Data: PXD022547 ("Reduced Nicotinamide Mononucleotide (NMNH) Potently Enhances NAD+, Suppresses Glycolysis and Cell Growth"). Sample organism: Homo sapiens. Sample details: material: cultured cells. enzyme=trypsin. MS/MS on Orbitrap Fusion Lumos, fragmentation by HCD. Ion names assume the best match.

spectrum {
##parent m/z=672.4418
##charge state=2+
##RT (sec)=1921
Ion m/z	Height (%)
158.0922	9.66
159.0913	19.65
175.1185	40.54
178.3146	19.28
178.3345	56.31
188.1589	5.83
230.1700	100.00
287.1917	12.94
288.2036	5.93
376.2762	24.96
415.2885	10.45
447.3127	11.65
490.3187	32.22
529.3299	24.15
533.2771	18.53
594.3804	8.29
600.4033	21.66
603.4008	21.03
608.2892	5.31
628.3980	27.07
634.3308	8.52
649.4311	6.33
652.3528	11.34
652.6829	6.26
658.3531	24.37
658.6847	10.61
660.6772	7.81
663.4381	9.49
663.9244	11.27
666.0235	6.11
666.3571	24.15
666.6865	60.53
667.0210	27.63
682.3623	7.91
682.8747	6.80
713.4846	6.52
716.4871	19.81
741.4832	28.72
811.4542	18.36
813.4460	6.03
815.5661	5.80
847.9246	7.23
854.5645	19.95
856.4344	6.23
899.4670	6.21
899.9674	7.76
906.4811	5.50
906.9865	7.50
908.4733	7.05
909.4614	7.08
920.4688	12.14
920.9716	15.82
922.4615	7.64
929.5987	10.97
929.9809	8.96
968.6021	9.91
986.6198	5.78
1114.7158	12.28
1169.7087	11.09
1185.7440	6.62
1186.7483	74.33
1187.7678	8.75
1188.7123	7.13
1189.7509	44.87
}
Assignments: 376.2762 y(1) +K[TMT6plex], 490.3187 y(2) +N, 603.4008 y(3) +I, 716.4871 y(4) +L, 929.5987 y(6) +NV, 415.2885 b(2) +GK[TMT6plex], 529.3299 b(3) +N, 628.3980 b(4) +V, 741.4832 b(5) +L, 854.5645 b(6) +I, 968.6021 b(7) +N, 600.4033 a(4), 713.4846 a(5), 663.4381 p-18^2+, 663.9244 p-17^2+, 230.1700 tag ion
First choice: GK[TMT6plex]NVLINK[TMT6plex]
Conf.: almost certain, 99%
Mods: a TMT 6/10/11-plex tag on K2 and a TMT 6/10/11-plex tag on K8
Calculated mass: 1342.8702 Da
Explained intensity: 34%
Cleavages seen: 6 of 7
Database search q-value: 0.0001
Protein match: Calreticulin (CALR, P27797)
Species: Homo sapiens
Neutral mass: 1342.869 Da